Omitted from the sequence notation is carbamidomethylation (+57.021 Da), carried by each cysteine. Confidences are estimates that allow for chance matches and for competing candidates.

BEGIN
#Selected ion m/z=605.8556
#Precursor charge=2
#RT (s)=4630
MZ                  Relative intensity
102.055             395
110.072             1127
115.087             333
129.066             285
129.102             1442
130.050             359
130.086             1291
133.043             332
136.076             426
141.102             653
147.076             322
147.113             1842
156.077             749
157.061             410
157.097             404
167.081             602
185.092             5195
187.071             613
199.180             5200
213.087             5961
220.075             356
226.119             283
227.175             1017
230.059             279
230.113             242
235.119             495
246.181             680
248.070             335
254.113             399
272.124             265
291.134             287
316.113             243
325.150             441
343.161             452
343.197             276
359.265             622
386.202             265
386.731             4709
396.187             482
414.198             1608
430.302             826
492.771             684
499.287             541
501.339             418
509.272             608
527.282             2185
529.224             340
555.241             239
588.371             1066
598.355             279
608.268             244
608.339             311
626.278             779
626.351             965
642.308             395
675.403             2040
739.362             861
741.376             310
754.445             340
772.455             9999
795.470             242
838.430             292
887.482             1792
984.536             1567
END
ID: LLPDPSSAALVK
Match confidence: 0.99
Competing matches: n/a
Elemental formula: C55H95N13O17
Calculated mass: 1209.6969 Da
Precursor error: -0.2 ppm
Explained intensity: 77%
Backbone bonds with an ion: 10 of 11
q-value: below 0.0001
Species: Mus musculus
Measured neutral mass: 1209.697 Da
Residues the ladder does not order: none
Matched peaks: y8 at 772.46, internal PD at 213.09, a2 at 199.18, internal PS at 185.09, y8^2 at 386.73, internal PSSAAL at 527.28, y7 at 675.40, y1 at 147.11, y9 at 887.48, internal PSSAA at 414.20, y10 at 984.54, y1-H2O at 129.10, y1-NH3 at 130.09, y6 at 588.37, b2 at 227.18, y4 at 430.30, y10^2 at 492.77, y2 at 246.18, y3 at 359.27, internal PS-H2O at 167.08, internal PSSA at 343.16, y5 at 501.34, internal PS-CO at 157.10, internal PSS-H2O at 254.11, y8-H2O at 754.45, internal SAAL at 343.20, internal PSS at 272.12, internal SAA at 230.11, internal PDPSSA at 555.24

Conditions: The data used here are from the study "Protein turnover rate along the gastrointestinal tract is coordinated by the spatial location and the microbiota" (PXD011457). Organism(s): Mus musculus. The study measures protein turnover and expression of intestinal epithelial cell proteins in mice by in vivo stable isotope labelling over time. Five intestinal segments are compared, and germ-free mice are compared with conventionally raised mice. The sample: fraction: SAX fraction pH 11. Protein cleavage by trypsin. These are HCD spectra.